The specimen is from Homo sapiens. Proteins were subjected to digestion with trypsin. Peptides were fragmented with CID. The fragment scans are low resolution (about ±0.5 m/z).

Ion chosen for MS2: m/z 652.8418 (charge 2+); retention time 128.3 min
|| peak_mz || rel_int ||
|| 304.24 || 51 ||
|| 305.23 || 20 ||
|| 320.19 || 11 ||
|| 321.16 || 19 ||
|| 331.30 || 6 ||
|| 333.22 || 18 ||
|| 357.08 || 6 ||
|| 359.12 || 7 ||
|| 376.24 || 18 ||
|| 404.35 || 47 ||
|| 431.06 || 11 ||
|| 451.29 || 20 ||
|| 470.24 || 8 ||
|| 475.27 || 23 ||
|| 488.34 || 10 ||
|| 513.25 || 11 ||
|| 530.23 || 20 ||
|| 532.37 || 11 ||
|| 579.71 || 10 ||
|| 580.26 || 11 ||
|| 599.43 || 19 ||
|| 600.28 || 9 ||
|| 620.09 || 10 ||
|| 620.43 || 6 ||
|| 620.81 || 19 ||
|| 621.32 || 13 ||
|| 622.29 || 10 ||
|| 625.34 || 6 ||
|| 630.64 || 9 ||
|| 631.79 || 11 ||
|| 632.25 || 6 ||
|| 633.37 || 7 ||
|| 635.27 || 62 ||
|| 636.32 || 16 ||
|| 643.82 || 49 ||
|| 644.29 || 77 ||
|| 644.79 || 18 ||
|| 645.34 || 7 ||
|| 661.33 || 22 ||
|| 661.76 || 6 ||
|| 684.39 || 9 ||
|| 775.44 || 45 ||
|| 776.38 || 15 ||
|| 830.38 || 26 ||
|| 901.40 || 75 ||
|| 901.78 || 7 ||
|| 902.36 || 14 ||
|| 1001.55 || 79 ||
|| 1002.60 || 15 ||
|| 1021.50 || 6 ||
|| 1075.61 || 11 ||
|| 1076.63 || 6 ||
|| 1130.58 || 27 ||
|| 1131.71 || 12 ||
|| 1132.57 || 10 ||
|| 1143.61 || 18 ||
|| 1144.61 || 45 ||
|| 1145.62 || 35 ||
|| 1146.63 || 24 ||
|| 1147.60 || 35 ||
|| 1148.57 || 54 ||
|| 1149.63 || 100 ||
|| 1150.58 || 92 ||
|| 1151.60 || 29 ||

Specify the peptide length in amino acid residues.
Length: 9 residues.

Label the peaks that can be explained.
m/z 304.24: y2
m/z 530.23: y4
m/z 644.29: y5
m/z 830.38: y7
m/z 901.40: y8
m/z 451.29: y8^2
m/z 404.35: b1
m/z 475.27: b2
m/z 532.37: b3
m/z 661.33: b4
m/z 775.44: b5
m/z 1001.55: b7
m/z 1130.58: b8
m/z 513.25: y4-17
m/z 376.24: a1
m/z 633.37: a4
m/z 643.82: precursor-18^2
m/z 776.38: b5 isotope
m/z 1002.60: b7 isotope
m/z 1131.71: b8 isotope

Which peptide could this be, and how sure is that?
[TMTpro]-VAGENPEER
Chance of being right: 99%

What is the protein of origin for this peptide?
NBAS subunit of NRZ tethering complex (NBAS, A2RRP1), residues 1271 to 1279.